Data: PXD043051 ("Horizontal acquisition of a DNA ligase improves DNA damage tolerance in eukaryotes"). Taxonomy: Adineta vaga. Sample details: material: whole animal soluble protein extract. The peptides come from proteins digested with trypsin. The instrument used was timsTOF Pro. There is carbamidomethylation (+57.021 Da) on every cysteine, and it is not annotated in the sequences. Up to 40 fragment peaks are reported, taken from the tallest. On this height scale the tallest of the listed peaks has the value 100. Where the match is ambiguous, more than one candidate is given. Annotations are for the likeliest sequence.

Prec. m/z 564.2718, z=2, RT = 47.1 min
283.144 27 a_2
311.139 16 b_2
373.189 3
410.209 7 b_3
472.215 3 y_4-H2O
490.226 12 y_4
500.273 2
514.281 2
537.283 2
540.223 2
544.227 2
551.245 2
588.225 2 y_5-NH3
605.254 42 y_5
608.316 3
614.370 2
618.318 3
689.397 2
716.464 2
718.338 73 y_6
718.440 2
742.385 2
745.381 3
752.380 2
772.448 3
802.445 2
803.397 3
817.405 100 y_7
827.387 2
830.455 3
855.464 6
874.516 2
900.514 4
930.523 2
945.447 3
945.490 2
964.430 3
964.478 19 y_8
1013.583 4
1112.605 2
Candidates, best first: {"YFVLDEADR": "almost certain"}
Modified residues: none | Formula: C51H74N12O17 | Mass error: -0.4 ppm | Bond coverage: 5 of 8 | Neutral mass: 1126.529 Da